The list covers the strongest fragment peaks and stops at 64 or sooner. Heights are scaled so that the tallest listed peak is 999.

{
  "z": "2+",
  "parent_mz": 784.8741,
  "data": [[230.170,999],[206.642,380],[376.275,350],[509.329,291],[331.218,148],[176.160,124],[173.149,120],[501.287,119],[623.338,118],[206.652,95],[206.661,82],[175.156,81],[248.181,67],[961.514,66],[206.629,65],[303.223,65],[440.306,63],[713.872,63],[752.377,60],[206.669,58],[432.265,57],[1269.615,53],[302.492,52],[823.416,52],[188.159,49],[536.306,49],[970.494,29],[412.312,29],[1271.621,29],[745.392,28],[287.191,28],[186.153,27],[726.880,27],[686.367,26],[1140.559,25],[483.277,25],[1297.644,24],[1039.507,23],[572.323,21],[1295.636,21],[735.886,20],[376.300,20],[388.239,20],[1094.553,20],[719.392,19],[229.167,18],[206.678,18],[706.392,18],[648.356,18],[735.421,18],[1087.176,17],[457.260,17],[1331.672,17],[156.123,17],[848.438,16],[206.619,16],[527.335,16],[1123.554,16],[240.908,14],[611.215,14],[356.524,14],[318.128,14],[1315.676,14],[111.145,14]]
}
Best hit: [TMT6plex]-TTS[Phospho]FAESC[Carbamidomethyl]K[TMT6plex]
Probability correct: 98%
Modifications: a TMT 6/10/11-plex tag on the N-terminus, phosphorylation on S3, carbamidomethylation on C8 and a TMT 6/10/11-plex tag on K9
Calculated mass: 1567.7359 Da
Mass error: -1.4 ppm
Share of listed intensity explained: 48%
From protein: Glycogen synthase kinase-3 beta (GSK3B, P49841)
Location: 7-15
Organism: Homo sapiens
Assignments:
m/z 230.170: cleaved tag
m/z 303.223: a1
m/z 331.218: b1
m/z 376.275: y1
m/z 432.265: b2
m/z 501.287: b3-H3PO4
m/z 536.306: y2
m/z 623.338: y3
m/z 648.356: b4-H3PO4
m/z 719.392: b5-H3PO4
m/z 735.886: prec-H3PO4^2
m/z 752.377: y4
m/z 823.416: y5
m/z 848.438: b6-H3PO4
m/z 970.494: y6
m/z 1039.507: y7-H3PO4
m/z 1140.559: y8-H3PO4

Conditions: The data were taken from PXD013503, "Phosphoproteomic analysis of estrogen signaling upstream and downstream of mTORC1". The sample was obtained from Homo sapiens. Recorded for this sample: strain: MCF-7; material: cells; mixed conditions: estrogen; estrogen plus rapamycin. Tandem mass spectra were obtained on Q Exactive.